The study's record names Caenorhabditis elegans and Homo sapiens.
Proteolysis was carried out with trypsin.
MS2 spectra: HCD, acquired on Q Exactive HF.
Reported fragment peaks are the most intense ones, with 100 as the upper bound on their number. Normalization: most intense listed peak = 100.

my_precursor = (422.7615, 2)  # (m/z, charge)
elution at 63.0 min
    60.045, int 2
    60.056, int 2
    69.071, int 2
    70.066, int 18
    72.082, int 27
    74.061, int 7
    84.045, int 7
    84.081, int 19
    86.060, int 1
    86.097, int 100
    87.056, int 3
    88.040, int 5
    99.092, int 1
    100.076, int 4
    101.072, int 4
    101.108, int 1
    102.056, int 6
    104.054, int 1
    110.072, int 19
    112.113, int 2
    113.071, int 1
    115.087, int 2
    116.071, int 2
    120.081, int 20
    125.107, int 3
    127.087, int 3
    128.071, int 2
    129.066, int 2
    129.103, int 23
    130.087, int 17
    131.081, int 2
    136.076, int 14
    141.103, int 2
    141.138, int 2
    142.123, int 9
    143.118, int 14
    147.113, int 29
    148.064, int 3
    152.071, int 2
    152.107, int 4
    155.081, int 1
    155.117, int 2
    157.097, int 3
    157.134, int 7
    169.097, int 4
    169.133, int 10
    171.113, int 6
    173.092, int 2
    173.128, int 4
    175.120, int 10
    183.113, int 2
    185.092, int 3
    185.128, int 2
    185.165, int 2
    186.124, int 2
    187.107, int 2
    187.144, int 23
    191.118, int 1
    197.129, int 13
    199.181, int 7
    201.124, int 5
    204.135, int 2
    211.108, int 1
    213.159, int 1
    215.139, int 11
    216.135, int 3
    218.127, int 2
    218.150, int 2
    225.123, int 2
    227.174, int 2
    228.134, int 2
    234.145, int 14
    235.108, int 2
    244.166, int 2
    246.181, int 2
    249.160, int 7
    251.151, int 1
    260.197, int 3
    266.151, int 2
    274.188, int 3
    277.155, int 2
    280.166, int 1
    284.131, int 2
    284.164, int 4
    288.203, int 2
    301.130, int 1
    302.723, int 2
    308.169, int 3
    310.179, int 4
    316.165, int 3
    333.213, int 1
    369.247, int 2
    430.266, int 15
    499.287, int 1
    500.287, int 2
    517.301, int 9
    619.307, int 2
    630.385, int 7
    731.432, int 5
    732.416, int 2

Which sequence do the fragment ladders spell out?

Taking the precursor at m/z 422.7615 with its charge of 2+, we get a neutral mass of 843.508 Da.

The y-ion series, read from the C-terminus, with a start of 19.018 (water plus a proton):
y1 147.113: +128.095 = K
y2 234.145: +87.032 = S
y3 333.213: +99.068 = V
y4 430.266: +97.053 = P
y5 517.301: +87.035 = S
y6 630.385: +113.084 = L/I
y7 731.432: +101.047 = T
Last y -> MH+ (whole peptide): 113.08 = L/I

The matching sequence is LTLSPVSK, which has a calculated mass of 843.507 Da. The masses do not tell L from I, so that choice is not read from the ladders.

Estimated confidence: firm, 99%
What each peak is: 147.113: y1, 234.145: y2, 333.213: y3, 430.266: y4, 517.301: y5, 630.385: y6, 731.432: y7, 215.139: b2, 129.103: y1-H2O, 130.087: y1-NH3, 216.135: y2-H2O, 499.287: y5-H2O, 197.129: b2-H2O, 187.144: a2, 157.097: int. SP-CO, 169.097: int. VS-H2O, 173.128: int. LS-CO, 183.113: int. LS-H2O, 185.092: int. SP, 187.107: int. VS, 201.124: int. LS, 60.045: imm S, 70.066: imm P, 72.082: imm V, 74.061: imm T, 84.081: imm K-NH3, 86.097: imm L/I, 101.108: imm K